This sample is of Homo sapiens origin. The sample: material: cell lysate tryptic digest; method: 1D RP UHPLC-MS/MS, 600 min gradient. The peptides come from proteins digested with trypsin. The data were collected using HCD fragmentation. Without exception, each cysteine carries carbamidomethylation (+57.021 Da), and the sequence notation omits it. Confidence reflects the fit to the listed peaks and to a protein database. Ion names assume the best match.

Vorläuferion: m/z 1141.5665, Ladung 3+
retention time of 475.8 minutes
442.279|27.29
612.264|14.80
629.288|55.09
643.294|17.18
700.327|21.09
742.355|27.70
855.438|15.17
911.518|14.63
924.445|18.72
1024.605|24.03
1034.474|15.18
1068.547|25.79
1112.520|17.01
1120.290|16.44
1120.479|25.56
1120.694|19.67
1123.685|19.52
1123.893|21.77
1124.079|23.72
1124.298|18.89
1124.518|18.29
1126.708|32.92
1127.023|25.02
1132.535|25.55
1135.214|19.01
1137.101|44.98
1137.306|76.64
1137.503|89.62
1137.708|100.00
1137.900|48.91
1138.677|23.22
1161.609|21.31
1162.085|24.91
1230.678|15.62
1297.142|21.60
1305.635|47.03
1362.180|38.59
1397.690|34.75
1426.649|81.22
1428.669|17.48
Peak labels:
| m/z | ion |
|---|---|
| 442.279 | y4 |
| 911.518 | y8 |
| 1024.605 | y9 +L |
| 1068.547 | y19++ |
| 1305.635 | y22++ +CQW |
| 1362.180 | y23++ +I |
| 1397.690 | y24++ +A |
| 629.288 | b6 |
| 700.327 | b7 +A |
| 612.264 | b6-NH3 |
Possible sequences:
#1 (+43.01)-ETGANLAICQWGFDDEANHLLLQNNLPAVR, 0.60
#2 something unlisted, 0.40